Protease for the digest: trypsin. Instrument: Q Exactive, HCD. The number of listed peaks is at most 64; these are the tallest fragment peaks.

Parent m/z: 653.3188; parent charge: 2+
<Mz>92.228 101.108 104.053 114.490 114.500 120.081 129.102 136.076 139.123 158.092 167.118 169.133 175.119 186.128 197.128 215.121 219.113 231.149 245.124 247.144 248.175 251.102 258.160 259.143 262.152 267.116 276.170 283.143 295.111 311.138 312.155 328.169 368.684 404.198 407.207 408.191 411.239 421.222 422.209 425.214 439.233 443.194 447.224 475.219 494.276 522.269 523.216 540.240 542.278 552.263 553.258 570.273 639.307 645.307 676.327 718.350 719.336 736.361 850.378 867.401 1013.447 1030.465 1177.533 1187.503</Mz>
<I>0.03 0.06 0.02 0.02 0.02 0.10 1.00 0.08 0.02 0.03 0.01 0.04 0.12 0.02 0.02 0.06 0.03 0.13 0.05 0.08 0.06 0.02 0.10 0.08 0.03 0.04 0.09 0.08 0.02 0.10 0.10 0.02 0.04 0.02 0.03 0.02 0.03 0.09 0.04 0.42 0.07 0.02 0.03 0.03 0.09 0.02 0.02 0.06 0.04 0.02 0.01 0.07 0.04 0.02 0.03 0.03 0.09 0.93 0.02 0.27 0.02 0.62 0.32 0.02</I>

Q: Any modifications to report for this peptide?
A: No.

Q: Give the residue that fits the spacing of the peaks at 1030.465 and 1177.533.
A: A difference of 147.068 is observed; it matches phenylalanine (F), residue mass 147.068.

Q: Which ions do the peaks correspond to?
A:
a1 101.108
imm. M 104.053
imm. F 120.081
imm. Y 136.076
y1-NH3 158.092
PV-CO internal 169.133
y1 175.119
PV internal 197.128
y2-NH3 245.124
a2 248.175
YS internal 251.102
b2-H2O 258.160
b2-NH3 259.143
y2 262.152
YM-CO internal 267.116
b2 276.170
FY-CO internal 283.143
YM internal 295.111
FY internal 311.138
PVD internal 312.155
MPV internal 328.169
y6²⁺ 368.684
y3-H2O 407.207
y3-NH3 408.191
a3 411.239
b3-H2O 421.222
b3-NH3 422.209
y3 425.214
b3 439.233
MPVD internal 443.194
PVDY internal 475.219
y4-NH3 523.216
y4 540.240
a4 542.278
b4-H2O 552.263
b4 570.273
y5 639.307
y6-H2O 718.350
y6-NH3 719.336
y6 736.361
y7-NH3 850.378
y7 867.401
y8 1030.465
y9 1177.533

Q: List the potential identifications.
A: KFYMPVDYSR (confidence 99%)

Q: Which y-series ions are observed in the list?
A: y1, y2, y3, y4, y5, y6, y7, y8 and y9.

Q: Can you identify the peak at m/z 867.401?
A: The m/z 867.401 peak is y7, meaning the last 7 residues (MPVDYSR), charge 1+.